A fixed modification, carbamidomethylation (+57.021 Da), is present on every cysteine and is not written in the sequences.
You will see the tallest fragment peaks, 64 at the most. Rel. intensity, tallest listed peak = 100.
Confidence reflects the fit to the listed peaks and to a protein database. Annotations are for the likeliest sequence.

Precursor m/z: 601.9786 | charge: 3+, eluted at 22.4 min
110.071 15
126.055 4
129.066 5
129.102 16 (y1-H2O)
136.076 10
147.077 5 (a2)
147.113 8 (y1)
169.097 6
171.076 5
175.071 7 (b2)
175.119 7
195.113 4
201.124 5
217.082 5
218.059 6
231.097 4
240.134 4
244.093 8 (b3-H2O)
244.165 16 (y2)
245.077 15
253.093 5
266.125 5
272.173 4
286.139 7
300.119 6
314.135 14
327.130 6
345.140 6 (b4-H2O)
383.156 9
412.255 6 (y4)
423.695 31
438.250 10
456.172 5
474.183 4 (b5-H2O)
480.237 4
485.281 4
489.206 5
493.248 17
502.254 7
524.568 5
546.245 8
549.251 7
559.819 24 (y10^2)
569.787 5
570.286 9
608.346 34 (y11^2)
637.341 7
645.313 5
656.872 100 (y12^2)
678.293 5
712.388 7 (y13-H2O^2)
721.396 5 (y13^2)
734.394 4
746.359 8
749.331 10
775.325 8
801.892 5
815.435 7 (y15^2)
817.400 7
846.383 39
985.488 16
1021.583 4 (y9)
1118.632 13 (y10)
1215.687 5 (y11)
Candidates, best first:
  SSSTEPPPPVRQEPAPK | 0.99
Mods: none
Elemental formula: C78H126N22O27
Mass error: -1.3 ppm
Share of listed intensity explained: 42%
Cleavages seen: 9 of 16
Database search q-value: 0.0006
Neutral mass: 1802.914 Da
Order not shown by the fragments: S3-T4, P9-E13, P14-A15

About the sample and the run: Species sampled: Mus musculus. Sample conditions: strain: Min6; material: pancreatic beta cell line cells; treatment: anti-Flag pull-down; extract: Flag immunoprecipitation eluate. Enzymatic digestion was performed using trypsin. Acquisition details: instrument Orbitrap Fusion Lumos, fragmentation HCD.